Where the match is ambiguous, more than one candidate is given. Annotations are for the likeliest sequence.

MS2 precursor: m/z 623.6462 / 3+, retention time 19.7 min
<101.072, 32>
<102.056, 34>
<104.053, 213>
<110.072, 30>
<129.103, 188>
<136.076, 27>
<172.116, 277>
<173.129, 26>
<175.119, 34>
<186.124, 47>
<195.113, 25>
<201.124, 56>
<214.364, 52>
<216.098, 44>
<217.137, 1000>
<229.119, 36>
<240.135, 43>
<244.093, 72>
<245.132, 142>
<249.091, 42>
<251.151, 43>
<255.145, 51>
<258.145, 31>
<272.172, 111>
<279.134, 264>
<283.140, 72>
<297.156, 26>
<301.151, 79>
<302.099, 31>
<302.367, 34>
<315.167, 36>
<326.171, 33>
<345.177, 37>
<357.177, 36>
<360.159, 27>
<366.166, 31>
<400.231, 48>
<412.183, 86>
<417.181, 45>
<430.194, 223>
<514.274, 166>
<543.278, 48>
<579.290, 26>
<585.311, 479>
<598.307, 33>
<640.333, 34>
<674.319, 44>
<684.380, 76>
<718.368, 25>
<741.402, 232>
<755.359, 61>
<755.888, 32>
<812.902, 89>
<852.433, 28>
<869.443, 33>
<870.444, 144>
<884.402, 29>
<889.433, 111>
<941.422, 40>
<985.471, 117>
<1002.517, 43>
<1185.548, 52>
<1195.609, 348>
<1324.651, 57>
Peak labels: 175.119 (y1 +R); 272.172 (y2 +P); 400.231 (y3 +Q); 514.274 (y4 +N); 585.311 (y5 +A); 684.380 (y6 +V); 741.402 (y7 +G); 870.444 (y8 +E); 985.471 (y9 +D); 1195.609 (y11 +PL); 598.307 (y11 2+); 1324.651 (y12 +E); 812.902 (y15 2+ +DGK); 869.443 (y16 2+ +I); 245.132 (b2 +MI); 360.159 (b3 +D); 417.181 (b4 +G); 674.319 (b6 +KE); 1185.548 (b11); 255.145 (y2-NH3); 852.433 (y8-H2O); 718.368 (y13-NH3 2+); 217.137 (a2); 186.124 (int. GK); 201.124 (int. ID-CO); 229.119 (int. ID); 240.135 (int. KE-H2O); 258.145 (int. KE); 297.156 (int. GKE-H2O); 301.151 (int. DGK); 302.099 (int. DEG); 315.167 (int. GKE); 326.171 (int. PLD); 357.177 (int. EGVA); 430.194 (int. DGKE); 101.072 (imm. Q); 102.056 (imm. E); 104.053 (imm. M)
Interpretation: MIDGKEPLDEGVANQPR
Estimated probability: 0.99
Theoretical neutral mass: 1867.9098 Da; Neutral mass: 1867.917 Da; Order not fixed by the main ion series: P7-L8

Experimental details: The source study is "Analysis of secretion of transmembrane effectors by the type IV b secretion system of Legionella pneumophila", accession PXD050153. The sample was sourced from Legionella pneumophila. Cleaved with trypsin. Fragmentation: HCD; instrument: Q Exactive.